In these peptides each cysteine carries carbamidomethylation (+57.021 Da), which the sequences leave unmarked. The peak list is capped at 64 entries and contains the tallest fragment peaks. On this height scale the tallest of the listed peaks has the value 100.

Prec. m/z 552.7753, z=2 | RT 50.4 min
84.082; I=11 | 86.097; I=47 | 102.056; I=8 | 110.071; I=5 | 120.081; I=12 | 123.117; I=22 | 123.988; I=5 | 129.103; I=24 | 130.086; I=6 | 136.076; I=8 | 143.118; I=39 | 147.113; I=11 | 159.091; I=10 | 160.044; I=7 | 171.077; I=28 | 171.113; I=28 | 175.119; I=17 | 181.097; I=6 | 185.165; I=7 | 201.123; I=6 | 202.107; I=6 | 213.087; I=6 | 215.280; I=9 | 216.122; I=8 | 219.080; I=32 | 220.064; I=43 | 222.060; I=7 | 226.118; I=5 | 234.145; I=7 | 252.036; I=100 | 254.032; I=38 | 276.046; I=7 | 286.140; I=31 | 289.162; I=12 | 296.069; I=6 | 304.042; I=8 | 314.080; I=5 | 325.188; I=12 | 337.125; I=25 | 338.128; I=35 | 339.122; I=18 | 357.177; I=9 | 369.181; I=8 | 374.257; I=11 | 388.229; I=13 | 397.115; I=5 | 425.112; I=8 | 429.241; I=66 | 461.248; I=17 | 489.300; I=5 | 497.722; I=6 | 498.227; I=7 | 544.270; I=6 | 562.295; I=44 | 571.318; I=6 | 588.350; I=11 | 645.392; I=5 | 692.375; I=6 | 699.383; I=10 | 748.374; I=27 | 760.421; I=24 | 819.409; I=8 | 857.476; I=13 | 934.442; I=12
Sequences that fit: {"GLDAWTSAAGR": "near certain"}
Elemental formula: C47H73N15O16
Calculated mass: 1103.5360 Da
Cleavages seen: 6 of 10
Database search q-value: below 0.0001
Species: Ectocarpus siliculosus
Neutral mass: 1103.536 Da
Residues the ladder does not order: G1-L2, S7-G10
Fragment annotation:
ion	m/z
y1 +R	175.119
y5	461.248
y6 +T	562.295
y7 +W	748.374
y8 +A	819.409
y9 +D	934.442
b2 +GL	171.113
b3 +D	286.140
b4 +A	357.177
a2	143.118
L/I immonium	86.097
W immonium	159.091

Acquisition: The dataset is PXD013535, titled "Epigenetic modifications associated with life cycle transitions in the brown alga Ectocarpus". Sample origin: Ectocarpus siliculosus. The sample: strain: Ec32; material: histones from isolated nuclei; extract: acid-extracted histones, SDS-PAGE gel band, protease digest. Digest: trypsin. MS2 spectra: HCD, acquired on Q Exactive HF-X.